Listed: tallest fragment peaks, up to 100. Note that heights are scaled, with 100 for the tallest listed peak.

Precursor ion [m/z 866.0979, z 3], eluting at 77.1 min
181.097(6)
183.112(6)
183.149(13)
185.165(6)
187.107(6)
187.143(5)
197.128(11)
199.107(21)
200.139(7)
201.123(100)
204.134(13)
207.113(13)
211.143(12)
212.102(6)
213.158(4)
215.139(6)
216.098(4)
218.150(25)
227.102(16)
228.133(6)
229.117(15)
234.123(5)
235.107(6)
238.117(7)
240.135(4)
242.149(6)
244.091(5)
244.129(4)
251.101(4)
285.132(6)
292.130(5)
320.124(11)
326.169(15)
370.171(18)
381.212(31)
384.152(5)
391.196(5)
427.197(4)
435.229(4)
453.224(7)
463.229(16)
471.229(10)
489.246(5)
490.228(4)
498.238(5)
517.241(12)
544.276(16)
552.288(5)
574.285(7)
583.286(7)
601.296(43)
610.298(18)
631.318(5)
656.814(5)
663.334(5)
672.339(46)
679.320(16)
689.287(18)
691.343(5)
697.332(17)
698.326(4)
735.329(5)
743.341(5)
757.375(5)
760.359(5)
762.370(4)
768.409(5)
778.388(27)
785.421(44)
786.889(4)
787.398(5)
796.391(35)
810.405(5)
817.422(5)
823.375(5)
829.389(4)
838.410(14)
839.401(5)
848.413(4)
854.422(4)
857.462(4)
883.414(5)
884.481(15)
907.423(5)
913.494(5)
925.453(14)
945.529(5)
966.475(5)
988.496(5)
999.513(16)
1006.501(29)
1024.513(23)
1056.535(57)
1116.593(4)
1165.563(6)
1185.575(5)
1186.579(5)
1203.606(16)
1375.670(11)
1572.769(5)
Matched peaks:
* 181.10 = PT-18 internal
* 183.15 = IP-28 internal
* 185.17 = VL-28 internal
* 187.11 = SV internal
* 197.13 = VP internal
* 199.11 = PT internal
* 200.14 = y2-18
* 201.12 = a2
* 207.11 = FS-28 internal
* 211.14 = IP internal
* 213.16 = VL internal
* 218.15 = y2
* 227.10 = PE internal
* 229.12 = b2
* 235.11 = FS internal
* 242.15 = LAG internal
* 285.13 = HF internal
* 292.13 = AGY internal
* 320.12 = FGD internal
* 326.17 = b3
* 370.17 = PTGN internal
* 381.21 = y3
* 463.23 = b8^2
* 517.24 = PTGNF internal
* 544.28 = y4
* 552.29 = b10-18^2
* 601.30 = y5
* 610.30 = PEVHF internal
* 631.32 = b12-18^2
* 672.34 = y6
* 679.32 = y13-17^2
* 691.34 = b6
* 697.33 = b13^2
* 762.37 = b14-17^2
* 778.39 = y15-17^2
* 785.42 = y7
* 786.89 = y15^2
* 787.40 = y15^2 13C
* 838.41 = b7
* 884.48 = y8
* 907.42 = b8-18
* 925.45 = b8
* 999.51 = y9
* 1006.50 = b9-18
* 1024.51 = b9
* 1056.54 = y10
* 1185.58 = y11-18
* 1186.58 = y11-17
* 1203.61 = y11
* 1375.67 = b13-18
* 1572.77 = y15
Ranking:
1) DIPEVHFSVPTGNFGDVLAGYYAK (99%)
PTMs: none
Chemical formula: C121H174N28O36
Precursor mass error: +2.8 ppm
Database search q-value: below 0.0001
Protein: Tryptophan synthase beta chain-like PALP domain-containing protein (PTTT1_LOCUS20347, A0A8J9X3H5)
Organism: Phaeodactylum tricornutum
Precursor neutral mass: 2595.272 Da
Order not fixed by the main ion series: D1-I2, E4-H6, P10-N13, A23-K24

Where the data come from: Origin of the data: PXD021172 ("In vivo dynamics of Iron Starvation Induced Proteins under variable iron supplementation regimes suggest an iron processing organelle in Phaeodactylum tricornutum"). The material is from Phaeodactylum tricornutum. Sample details: material: cells. Digest: trypsin. The mass spectrometer used for acquisition was Q Exactive Plus.